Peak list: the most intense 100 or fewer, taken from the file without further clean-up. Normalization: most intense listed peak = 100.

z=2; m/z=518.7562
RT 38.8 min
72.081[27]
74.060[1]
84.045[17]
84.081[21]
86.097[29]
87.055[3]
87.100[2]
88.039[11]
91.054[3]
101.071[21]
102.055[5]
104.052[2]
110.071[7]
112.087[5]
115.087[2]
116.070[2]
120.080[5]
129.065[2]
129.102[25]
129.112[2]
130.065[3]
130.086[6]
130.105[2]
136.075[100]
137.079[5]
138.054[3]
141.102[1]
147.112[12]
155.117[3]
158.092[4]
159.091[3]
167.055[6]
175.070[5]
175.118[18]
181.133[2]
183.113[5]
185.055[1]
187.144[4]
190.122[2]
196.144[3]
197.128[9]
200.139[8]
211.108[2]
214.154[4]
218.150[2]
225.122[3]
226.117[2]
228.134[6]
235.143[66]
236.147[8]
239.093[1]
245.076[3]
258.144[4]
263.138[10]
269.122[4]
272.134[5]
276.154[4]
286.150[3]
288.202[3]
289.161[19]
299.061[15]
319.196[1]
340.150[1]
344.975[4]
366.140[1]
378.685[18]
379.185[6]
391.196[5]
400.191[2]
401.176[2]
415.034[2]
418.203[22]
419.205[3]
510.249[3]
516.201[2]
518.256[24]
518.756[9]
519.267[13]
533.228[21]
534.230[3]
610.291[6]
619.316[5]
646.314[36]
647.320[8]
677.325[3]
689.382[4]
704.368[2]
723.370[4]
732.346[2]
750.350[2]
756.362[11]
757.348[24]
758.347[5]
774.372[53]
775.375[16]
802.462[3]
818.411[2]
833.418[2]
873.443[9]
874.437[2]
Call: YVQLDENR
Estimated confidence: 99%
Elemental formula: C44H69N13O16
Bond coverage: 7 of 7
Precursor neutral mass: 1035.498 Da
Peak assignments: 175.118 y1, 289.161 y2, 418.203 y3, 533.228 y4, 646.314 y5, 774.372 y6, 873.443 y7, 263.138 b2, 391.196 b3, 158.092 y1-NH3, 272.134 y2-NH3, 400.191 y3-H2O, 401.176 y3-NH3, 516.201 y4-NH3, 756.362 y6-H2O, 757.348 y6-NH3, 378.685 y6-H2O 2+, 235.143 a2, 518.756 parent 2+, 200.139 VQ-CO internal, 228.134 VQ internal, 245.076 DE internal, 72.081 immonium V, 84.045 immonium E-H2O, 86.097 immonium L/I, 87.055 immonium N, 88.039 immonium D, 101.071 immonium Q, 102.055 immonium E, 112.087 immonium R-NH3, 129.112 immonium R, 136.075 immonium Y, 87.100 immonium L/I isotope, 137.079 immonium Y isotope, 236.147 a2 isotope, 379.185 y6-H2O 2+ isotope, 419.205 y3 isotope, 534.230 y4 isotope, 647.320 y5 isotope, 758.347 y6-NH3 isotope, 775.375 y6 isotope

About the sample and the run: Biological source: Mytilus edulis. Recorded for this sample: material: digestive gland mitochondria; extract: phosphoprotein enrichment; treatment: normoxic control. The protease used was trypsin. Acquired on Q Exactive.